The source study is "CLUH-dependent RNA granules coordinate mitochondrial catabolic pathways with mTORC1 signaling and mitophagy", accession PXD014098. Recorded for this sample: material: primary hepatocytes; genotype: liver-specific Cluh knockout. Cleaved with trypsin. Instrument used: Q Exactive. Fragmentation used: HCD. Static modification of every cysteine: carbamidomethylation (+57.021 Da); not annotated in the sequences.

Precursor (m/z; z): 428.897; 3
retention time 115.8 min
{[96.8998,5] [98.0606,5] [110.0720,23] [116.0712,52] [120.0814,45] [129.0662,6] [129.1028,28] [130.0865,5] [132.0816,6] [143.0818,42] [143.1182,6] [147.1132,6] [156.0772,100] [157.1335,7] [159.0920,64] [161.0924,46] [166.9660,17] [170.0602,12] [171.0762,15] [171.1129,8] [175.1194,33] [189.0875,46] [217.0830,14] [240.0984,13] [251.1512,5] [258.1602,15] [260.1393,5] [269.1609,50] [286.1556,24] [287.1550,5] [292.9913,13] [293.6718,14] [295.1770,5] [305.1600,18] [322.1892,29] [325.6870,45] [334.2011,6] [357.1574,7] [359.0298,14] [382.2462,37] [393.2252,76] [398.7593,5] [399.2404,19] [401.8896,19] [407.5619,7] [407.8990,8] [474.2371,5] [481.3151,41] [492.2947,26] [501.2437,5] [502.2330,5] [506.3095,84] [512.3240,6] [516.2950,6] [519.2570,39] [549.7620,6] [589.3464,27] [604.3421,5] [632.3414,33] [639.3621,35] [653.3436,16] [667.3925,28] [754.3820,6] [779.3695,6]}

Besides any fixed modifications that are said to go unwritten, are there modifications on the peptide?
Yes, list oxidation on M6.

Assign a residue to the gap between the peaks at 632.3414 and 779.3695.
It works out to 147.0281, which fits methionine (M) with oxidation (residue mass 147.0354).

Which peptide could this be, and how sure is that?
KFNELM[+15.9949]IAFR
Certainty: firm

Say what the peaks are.
175.1194 (y_1); 322.1892 (y_2); 393.2252 (y_3); 506.3095 (y_4); 653.3436 (y_5); 519.2570 (b_4); 632.3414 (b_5); 779.3695 (b_6); 305.1600 (y_2-NH3); 589.3464 (y_5-CH4SO); 258.1602 (b_2-H2O); 501.2437 (b_4-H2O); 502.2330 (b_4-NH3); 604.3421 (a_5); 407.5619 (precursor-CH4SO^3); 120.0814 (imm F); 407.8990 (precursor-CH4SO^3 iso1)

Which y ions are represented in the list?
y1, y2, y3, y4 and y5.

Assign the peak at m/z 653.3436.
It is y_5 at m/z 653.3436: the last 5 residues (MIAFR), charge 1+.

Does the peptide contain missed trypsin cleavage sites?
Yes, 1: after K1.

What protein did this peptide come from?
NADPH-dependent 3-demethoxyubiquinone 3-hydroxylase, mitochondrial (Coq7, P97478), residues 96 to 105.